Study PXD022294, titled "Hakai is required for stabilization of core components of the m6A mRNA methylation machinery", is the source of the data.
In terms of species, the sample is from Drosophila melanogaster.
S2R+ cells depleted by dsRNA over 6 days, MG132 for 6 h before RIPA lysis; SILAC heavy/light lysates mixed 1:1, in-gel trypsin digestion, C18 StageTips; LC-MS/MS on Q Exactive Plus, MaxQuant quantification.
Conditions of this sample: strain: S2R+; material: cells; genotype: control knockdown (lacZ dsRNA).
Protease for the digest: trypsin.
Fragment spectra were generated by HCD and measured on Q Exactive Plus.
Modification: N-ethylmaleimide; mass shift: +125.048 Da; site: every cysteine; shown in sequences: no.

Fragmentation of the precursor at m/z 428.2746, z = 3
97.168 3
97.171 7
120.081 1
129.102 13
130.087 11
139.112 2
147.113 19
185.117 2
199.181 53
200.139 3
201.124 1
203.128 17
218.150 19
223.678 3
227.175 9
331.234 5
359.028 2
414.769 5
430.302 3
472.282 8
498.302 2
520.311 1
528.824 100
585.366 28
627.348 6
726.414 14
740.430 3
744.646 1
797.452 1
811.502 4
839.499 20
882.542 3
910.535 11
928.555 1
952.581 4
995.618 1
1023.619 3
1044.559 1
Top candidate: LILDRLEVLAK
How sure: secure, 99%
Modified residues: none | Matched intensity: 74% | Cleavages seen: 8 of 10 | Order not fixed by the main ion series: R5-E7
Fragment ions:
97.168 3 n/a
97.171 7 n/a
120.081 1 n/a
129.102 13 y1-H2O
130.087 11 y1-NH3
139.112 2 n/a
147.113 19 y1
185.117 2 n/a
199.181 53 a2
200.139 3 y2-H2O
201.124 1 y2-NH3
203.128 17 n/a
218.150 19 y2
223.678 3 n/a
227.175 9 b2
331.234 5 y3
359.028 2 n/a
414.769 5 y7²⁺
430.302 3 y4
472.282 8 y8²⁺
498.302 2 int. ILDR
520.311 1 y9-NH3²⁺
528.824 100 y9²⁺
585.366 28 y10²⁺
627.348 6 n/a
726.414 14 n/a
740.430 3 n/a
744.646 1 n/a
797.452 1 n/a
811.502 4 y7-NH3
839.499 20 n/a
882.542 3 n/a
910.535 11 n/a
928.555 1 n/a
952.581 4 b8
995.618 1 n/a
1023.619 3 n/a
1044.559 1 n/a